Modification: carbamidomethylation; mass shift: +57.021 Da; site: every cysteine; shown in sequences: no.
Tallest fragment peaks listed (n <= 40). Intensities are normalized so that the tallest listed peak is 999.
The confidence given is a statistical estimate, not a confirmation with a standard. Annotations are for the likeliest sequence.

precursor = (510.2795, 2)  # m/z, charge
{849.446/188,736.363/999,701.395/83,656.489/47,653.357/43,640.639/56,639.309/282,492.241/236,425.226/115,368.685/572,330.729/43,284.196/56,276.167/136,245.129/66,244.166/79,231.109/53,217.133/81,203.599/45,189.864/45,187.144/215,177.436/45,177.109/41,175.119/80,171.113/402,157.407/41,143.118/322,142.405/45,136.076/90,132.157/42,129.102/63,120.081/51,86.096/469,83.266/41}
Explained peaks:
  86.096 immonium L/I
  120.081 immonium F
  143.118 a2
  171.113 b2
  175.119 y1
  217.133 int PF-CO
  245.129 int PF
  276.167 y2
  284.196 b3
  368.685 y6²⁺
  425.226 y7²⁺
  492.241 y4
  639.309 y5
  736.363 y6
  849.446 y7
Top candidate: AVLPFSETR (confidence 99%)
Modifications: none
Molecular formula: C46H74N12O14
Precursor error: -0.3 ppm
Share of listed intensity explained: 78%
Measured neutral mass: 1018.544 Da
Stretches of unproven order: A1-V2, S6-E7

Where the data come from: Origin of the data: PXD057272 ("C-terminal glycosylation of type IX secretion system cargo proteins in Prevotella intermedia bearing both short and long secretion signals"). Sampled organism(s): Prevotella intermedia ATCC 25611 = DSM 20706. The study characterises C-terminal glycosylation and signal cleavage of type IX secretion system cargo proteins in Prevotella intermedia, which carry short or long C-terminal signal domains. Membrane and outer membrane vesicle fractions were partially deglycosylated, separated by SDS-PAGE into gel segments and analysed by LC-MS/MS; culture fluid proteins below 10 kDa were analysed to locate cleavage sites. Sample conditions: strain: ATCC 25611; medium: brain-heart infusion and tryptic soy broth with hemin, vitamin K and cysteine; time: 24 h growth. Peptides were produced with trypsin as the protease. Run on Orbitrap Fusion Lumos.